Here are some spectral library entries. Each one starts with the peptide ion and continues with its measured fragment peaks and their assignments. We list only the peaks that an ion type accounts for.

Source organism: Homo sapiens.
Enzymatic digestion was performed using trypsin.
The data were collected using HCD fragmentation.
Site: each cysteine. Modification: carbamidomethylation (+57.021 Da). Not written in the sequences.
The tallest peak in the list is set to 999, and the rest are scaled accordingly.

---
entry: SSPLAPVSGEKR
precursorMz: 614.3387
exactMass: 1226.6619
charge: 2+
m_z: [102.0554, 175.0708, 175.1191, 183.1491, 211.1440, 254.1138, 272.1244, 282.1811, 303.2127, 357.2137, 367.1973, 385.2078, 386.7181, 422.2368, 428.2498, 438.2355, 456.2450, 489.2787, 527.3063, 576.3124, 675.3746, 755.4038, 772.4307, 843.4671, 956.5541, 1053.6055]
y: [38, 20, 157, 179, 202, 68, 43, 190, 62, 44, 33, 72, 57, 92, 28, 63, 54, 23, 204, 57, 29, 37, 999, 313, 74, 56]
assignment: ["immonium E", "b2", "y1", "internal PL-CO", "internal PL", "b3-H2O", "b3", "internal PLA", "y2", "a4", "b4-H2O", "b4", "y7²⁺", "y8²⁺", "a5", "b5-H2O", "b5", "y4", "y10²⁺", "y5", "y6", "y7-NH3", "y7", "y8", "y9", "y10"]
Reliability: secure, 99%